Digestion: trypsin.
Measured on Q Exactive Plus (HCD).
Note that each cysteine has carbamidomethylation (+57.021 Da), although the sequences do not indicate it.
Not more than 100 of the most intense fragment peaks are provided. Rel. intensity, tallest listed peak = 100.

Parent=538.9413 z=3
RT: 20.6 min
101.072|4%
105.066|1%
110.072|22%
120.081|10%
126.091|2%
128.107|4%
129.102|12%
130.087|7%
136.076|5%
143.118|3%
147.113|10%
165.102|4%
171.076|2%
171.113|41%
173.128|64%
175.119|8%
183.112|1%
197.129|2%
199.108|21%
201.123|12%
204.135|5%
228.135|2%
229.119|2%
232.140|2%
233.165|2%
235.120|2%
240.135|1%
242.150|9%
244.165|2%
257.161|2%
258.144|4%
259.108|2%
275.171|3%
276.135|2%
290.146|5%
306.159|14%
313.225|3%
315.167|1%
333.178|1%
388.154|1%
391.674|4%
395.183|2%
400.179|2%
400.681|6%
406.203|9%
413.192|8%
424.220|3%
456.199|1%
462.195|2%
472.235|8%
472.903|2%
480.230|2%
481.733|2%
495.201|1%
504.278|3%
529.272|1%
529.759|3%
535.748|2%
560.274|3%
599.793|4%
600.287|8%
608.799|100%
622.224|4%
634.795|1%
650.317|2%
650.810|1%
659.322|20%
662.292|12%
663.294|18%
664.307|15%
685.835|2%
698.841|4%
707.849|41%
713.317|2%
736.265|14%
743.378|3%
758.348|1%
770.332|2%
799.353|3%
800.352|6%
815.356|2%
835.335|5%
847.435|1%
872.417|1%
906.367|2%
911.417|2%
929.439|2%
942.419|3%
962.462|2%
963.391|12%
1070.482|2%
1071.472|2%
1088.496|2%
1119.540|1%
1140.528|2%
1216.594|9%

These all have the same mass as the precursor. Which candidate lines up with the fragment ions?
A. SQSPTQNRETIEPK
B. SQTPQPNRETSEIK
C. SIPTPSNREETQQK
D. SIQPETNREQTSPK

C
Matched b and y ions per candidate: 3 for A, 1 for B, 10 for C and 4 for D.

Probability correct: 0.99
Peak identities: 608.799 [y10^2] | 173.128 [a2] | 171.113 [internal PT-28] | 707.849 [y12^2] | 199.108 [internal PT] | 659.322 [y11^2] | 129.102 [y1-18] | 201.123 [b2] | 147.113 [y1] | 1216.594 [y10] | 472.235 [y12^3] | 600.287 [y10-17^2] | 130.087 [y1-17] | 101.072 [immonium Q] | 258.144 [y2-17] | 599.793 [y10-18^2] | 698.841 [y12-18^2] | 504.278 [y4] | 560.274 [y9^2] | 275.171 [y2] | 257.161 [y2-18] | 400.179 [internal TPSN] | 713.317 [internal PSNREE] | 650.317 [y11-18^2] | 650.810 [y11-17^2] | 1119.540 [y9] | 183.112 [b2-18]